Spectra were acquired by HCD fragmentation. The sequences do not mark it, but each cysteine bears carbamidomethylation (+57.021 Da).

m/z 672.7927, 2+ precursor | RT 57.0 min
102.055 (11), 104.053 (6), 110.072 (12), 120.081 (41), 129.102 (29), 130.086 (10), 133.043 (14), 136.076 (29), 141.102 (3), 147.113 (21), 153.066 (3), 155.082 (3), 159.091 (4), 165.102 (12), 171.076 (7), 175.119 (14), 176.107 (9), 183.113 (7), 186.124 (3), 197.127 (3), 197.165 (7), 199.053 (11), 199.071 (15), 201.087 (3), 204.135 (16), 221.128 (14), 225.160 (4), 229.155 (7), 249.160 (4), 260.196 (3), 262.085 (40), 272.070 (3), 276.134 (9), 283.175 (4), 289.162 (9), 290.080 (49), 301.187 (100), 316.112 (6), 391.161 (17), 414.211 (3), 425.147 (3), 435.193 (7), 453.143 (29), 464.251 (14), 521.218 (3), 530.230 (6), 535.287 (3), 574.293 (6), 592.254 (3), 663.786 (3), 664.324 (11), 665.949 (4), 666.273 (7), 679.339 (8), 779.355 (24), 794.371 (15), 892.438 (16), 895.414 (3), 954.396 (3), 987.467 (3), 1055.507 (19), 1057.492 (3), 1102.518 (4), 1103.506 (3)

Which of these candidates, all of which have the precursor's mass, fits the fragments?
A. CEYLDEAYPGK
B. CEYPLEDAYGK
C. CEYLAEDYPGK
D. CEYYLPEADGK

Option A: CEYLDEAYPGK. Looking at matched b and y ions, we get 11 for A, 6 for B, 9 for C and 6 for D.

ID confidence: 99%
Peak labels: 102.055 Imm-E, 129.102 y1-H2O, 130.086 y1-NH3, 133.043 a1, 136.076 Imm-Y, 147.113 y1, 155.082 PG internal, 186.124 y2-H2O, 201.087 EA internal, 204.135 y2, 262.085 a2, 272.070 b2-H2O, 283.175 y3-H2O, 290.080 b2, 301.187 y3, 316.112 DEA internal, 425.147 a3, 453.143 b3, 464.251 y4, 535.287 y5, 663.786 precursor-H2O 2+, 664.324 y6, 779.355 y7, 892.438 y8, 1055.507 y9